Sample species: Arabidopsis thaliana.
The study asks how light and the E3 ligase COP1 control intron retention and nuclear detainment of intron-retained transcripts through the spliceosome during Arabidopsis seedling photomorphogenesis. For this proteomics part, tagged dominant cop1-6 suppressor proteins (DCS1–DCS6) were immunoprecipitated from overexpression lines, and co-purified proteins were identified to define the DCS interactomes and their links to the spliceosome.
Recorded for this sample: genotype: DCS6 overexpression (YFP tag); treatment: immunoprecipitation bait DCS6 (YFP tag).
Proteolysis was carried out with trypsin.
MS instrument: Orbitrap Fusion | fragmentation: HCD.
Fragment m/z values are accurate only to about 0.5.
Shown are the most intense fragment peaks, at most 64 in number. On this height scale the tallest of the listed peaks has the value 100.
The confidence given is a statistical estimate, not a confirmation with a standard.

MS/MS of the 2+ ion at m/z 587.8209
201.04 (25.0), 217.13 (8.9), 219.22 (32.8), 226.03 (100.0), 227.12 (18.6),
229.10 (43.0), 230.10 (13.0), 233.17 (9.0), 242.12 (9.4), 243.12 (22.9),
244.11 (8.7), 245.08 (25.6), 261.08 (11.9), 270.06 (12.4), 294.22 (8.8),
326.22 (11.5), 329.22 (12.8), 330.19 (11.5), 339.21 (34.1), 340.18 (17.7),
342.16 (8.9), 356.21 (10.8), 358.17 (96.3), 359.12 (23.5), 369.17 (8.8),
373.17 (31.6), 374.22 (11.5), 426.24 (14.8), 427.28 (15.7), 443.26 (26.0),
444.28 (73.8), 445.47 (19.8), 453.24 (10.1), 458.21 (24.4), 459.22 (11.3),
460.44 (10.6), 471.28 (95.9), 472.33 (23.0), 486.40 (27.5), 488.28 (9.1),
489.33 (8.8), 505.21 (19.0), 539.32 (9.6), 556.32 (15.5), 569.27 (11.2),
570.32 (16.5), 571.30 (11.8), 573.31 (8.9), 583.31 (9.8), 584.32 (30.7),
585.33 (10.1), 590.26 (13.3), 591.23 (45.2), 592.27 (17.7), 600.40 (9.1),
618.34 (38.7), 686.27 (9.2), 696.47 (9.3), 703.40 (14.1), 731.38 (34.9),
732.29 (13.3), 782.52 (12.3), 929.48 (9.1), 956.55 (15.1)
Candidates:
- LDEIIFPQIS (prob. 99%)
Modifications: none
Mass error: -0.8 ppm
Share of listed intensity explained: 49%
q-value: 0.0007
Precursor neutral mass: 1173.627 Da
Specificity: one end was not made by the enzyme
Assigned peaks: a2 or y2-H2O (201.04) | y2 (219.22) | b2 (229.10) | y3-H2O (329.22) | b3 (358.17) | b3 iso1 (359.12) | y4-H2O (426.24) | a4 (443.26) | y4 (444.28) | y4 iso1 (445.47) | b4-H2O (453.24) | b4 (471.28) | b4 iso1 (472.33) | y5-H2O (573.31) | b5 (584.32) | b5 iso1 (585.33) | y5 (591.23) | y5 iso1 (592.27) | b6 (731.38) | b6 iso1 (732.29) | y8-NH3 (929.48) | b8 (956.55)